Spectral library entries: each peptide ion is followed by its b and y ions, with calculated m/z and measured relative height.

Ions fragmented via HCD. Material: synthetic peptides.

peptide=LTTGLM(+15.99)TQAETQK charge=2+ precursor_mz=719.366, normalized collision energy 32
(952.440 999) (y_8)
(805.405 960) (y_7)
(576.299 679) (y_5)
(612.300 615) (y_11^2)
(215.139 589) (b_2)
(1122.546 551) (y_10)
(376.219 417) (y_3)
(147.113 381) (y_1)
(505.262 380) (y_4)
(1223.594 308) (y_11)
(373.208 287) (b_4)
(704.357 229) (y_6)

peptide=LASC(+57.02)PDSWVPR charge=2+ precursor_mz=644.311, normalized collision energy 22
(856.431 999) (y_7)
(552.251 400) (y_9^2)
(272.172 260) (y_2)
(1103.494 245) (y_9)
(1016.451 201) (b_9)
(1016.462 201) (y_8)
(432.191 178) (b_4)
(508.735 154) (y_8^2)
(185.128 143) (b_2)
(587.769 100) (y_10^2)
(428.719 85) (y_7^2)
(371.240 77) (y_3)
(175.119 32) (y_1)

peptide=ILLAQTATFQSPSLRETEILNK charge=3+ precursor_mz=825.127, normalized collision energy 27
(227.175 999) (b_2)
(1067.561 720) (y_19^2)
(968.013 655) (y_17^2)
(917.489 651) (y_16^2)
(1124.103 599) (y_20^2)
(1032.042 579) (y_18^2)
(881.970 392) (y_15^2)
(340.259 352) (b_3)
(831.446 232) (y_14^2)
(147.113 226) (y_1)
(261.156 208) (y_2)
(757.912 198) (y_13^2)
(374.240 189) (y_3)
(650.367 142) (y_11^2)
(1299.727 138) (y_11)
(244.166 103) (y_4^2)

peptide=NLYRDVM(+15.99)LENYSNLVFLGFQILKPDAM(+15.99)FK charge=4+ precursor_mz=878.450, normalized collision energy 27
(885.487 999) (y_15^2)
(835.952 916) (y_14^2)
(871.414 521) (b_14^2)
(714.335 498) (b_11^2)
(1042.566 443) (y_18^2)
(705.876 380) (y_12^2)
(762.418 305) (y_13^2)
(454.718 301) (b_7^2)
(908.429 286) (b_7)
(999.050 277) (y_17^2)
(942.029 272) (y_16^2)
(724.333 268) (y_6)
(632.803 255) (b_10^2)
(228.134 213) (b_2)
(1150.556 188) (b_9)
(575.782 187) (b_9^2)
(1021.514 174) (b_8)
(761.394 164) (b_6)
(1181.119 157) (y_20^2)
(852.428 136) (y_7)
(1264.599 133) (b_10)
(1124.098 123) (y_19^2)
(512.254 122) (y_4)
(511.260 113) (b_8^2)
(965.512 94) (y_8)
(757.851 81) (b_12^2)
(814.872 78) (b_13^2)
(1410.745 68) (y_12)
(391.198 54) (b_3)
(677.365 52) (y_11^2)
(1245.641 49) (y_21^2)
(547.299 48) (b_4)
(147.113 48) (y_1)
(294.181 46) (y_2)
(662.326 43) (b_5)
(1078.597 43) (y_9)
(1095.223 43) (y_27^3)
(920.949 42) (b_15^2)
(1427.662 32) (b_11)
(426.718 32) (y_7^2)
(1523.829 28) (y_13)
(603.831 24) (y_10^2)
(441.217 24) (y_3)
(381.201 23) (b_6^2)
(1670.897 21) (y_14)

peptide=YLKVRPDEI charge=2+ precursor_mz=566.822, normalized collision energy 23
(856.489 999) (y_7)
(428.748 992) (y_7^2)
(728.394 428) (y_6)
(277.155 337) (b_2)
(501.274 325) (b_8^2)
(485.290 299) (y_8^2)
(629.325 256) (y_5)
(436.753 196) (b_7^2)
(872.499 194) (b_7)
(473.224 190) (y_4)
(132.102 89) (y_1)
(504.318 78) (b_4)

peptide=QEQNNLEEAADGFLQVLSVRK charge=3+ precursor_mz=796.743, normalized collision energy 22
(831.446 999) (y_15^2)
(766.925 533) (y_14^2)
(887.989 446) (y_16^2)
(1002.031 367) (y_18^2)
(945.010 363) (y_17^2)
(1066.061 355) (y_19^2)
(702.404 230) (y_13^2)
(258.108 225) (b_2)
(573.853 164) (y_10^2)
(666.885 117) (y_12^2)
(631.367 78) (y_11^2)
(602.398 71) (y_5)
(386.167 67) (b_3)
(489.314 55) (y_4)
(701.467 50) (y_6)
(415.266 50) (y_7^2)
(471.808 42) (y_8^2)

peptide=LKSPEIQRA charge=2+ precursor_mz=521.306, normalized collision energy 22
(800.426 999) (y_7)
(242.186 522) (b_2)
(713.394 484) (y_6)
(329.218 202) (b_3)
(464.764 119) (y_8^2)
(400.717 79) (y_7^2)
(357.201 23) (y_6^2)
(476.782 20) (b_8^2)
(616.341 15) (y_5)
(374.215 11) (y_3)
(928.521 11) (y_8)
(246.156 9) (y_2)
(555.314 9) (b_5)
(487.299 9) (y_4)
(796.456 8) (b_7)

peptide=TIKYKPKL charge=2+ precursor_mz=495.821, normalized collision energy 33
(776.503 999) (y_6)
(357.250 586) (y_3)
(388.755 374) (y_6^2)
(648.408 366) (y_5)
(485.345 206) (y_4)
(215.139 200) (b_2)
(260.197 119) (y_2)
(430.274 115) (b_7^2)
(445.297 98) (y_7^2)
(132.102 91) (y_1)
(506.297 70) (b_4)

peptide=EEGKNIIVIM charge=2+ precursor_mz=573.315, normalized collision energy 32
(263.142 999) (y_2)
(150.058 784) (y_1)
(883.488 781) (b_8)
(671.336 567) (b_6)
(784.420 561) (b_7)
(558.252 84) (b_5)
(392.714 64) (b_7^2)
(444.209 64) (b_4)
(442.248 49) (b_8^2)

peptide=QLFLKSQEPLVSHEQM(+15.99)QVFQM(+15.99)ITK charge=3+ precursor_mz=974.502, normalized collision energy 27
(974.487 999) (y_16^2)
(1146.554 72) (y_19^2)
(389.218 66) (b_3)
(1210.601 56) (y_20^2)
(242.150 45) (b_2)
(1283.736 29) (b_11)
(1020.515 28) (b_17^2)
(248.160 27) (y_2)
(147.113 27) (y_1)
(502.302 23) (b_4)
(1340.677 22) (y_22^2)
(1414.671 22) (y_11)
(1143.583 22) (b_19^2)
(361.245 21) (y_3)
(754.417 20) (b_13^2)
(508.280 20) (y_4)
(1285.628 18) (y_10)
(956.485 18) (b_16^2)
(1638.761 17) (y_13)
(1267.143 17) (y_21^2)
(1039.008 15) (y_17^2)
(776.368 15) (y_12^2)
(1157.569 14) (y_9)
(1070.049 14) (b_18^2)

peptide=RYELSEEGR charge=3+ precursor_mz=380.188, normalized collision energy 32
(449.214 999) (b_3)
(175.119 654) (y_1)
(232.140 436) (y_2)
(361.183 398) (y_3)
(577.258 337) (y_5)
(490.226 280) (y_4)
(320.172 233) (b_2)
(562.298 230) (b_4)
(649.330 93) (b_5)